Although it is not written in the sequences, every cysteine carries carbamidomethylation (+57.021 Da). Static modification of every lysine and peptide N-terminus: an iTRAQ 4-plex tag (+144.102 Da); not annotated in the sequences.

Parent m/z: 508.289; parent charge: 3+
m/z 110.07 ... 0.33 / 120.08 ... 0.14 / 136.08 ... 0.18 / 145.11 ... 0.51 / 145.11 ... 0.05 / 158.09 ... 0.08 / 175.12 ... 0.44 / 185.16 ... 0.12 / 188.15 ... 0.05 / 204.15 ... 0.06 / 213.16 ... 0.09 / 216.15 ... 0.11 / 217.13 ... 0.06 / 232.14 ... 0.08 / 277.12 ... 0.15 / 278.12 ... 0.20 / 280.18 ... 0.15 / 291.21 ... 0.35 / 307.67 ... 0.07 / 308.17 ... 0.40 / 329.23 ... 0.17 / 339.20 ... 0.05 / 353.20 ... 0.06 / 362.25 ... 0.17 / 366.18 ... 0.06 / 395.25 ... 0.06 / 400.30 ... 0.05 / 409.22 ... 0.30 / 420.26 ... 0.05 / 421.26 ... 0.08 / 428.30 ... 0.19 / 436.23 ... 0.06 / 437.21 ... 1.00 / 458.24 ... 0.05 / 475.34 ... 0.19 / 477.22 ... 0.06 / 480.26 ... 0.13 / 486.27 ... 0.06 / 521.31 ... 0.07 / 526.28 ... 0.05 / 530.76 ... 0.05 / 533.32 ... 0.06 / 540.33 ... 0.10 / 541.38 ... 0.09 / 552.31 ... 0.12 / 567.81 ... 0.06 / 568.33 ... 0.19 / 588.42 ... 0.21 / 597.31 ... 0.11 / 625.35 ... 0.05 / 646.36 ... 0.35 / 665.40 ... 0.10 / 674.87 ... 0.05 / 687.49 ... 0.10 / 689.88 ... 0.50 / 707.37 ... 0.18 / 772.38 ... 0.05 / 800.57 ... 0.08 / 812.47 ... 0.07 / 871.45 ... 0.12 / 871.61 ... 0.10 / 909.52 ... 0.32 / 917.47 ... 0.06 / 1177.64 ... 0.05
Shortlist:
* SPERPFLYTLR	high, 99%
Neutral mass: 1521.845 Da; Specificity: one end was not made by the enzyme
Labelled peaks: 120.08: Imm-F | 136.08: Imm-Y | 145.11: tag ion | 158.09: y(1)-NH3 | 175.12: y(1) | 204.15: a(1) | 232.14: b(1) | 307.67: b(4)++ | 458.24: b(3) | 480.26: int PERP | 486.27: b(7)++ | 533.32: y(8)++ | 552.31: y(4) | 567.81: b(8)++ | 597.31: b(4)-NH3 | 646.36: y(10)++ | 665.40: y(5) | 674.87: b(10)++ | 812.47: y(6) | 909.52: y(7) | 1177.64: y(9)-NH3

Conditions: Sample origin: Mus musculus. Experimental condition: material: sperm; itraq mix: Cmtm4 knockout and wild type. The digesting enzyme was trypsin. Mass spectrometer: Q Exactive.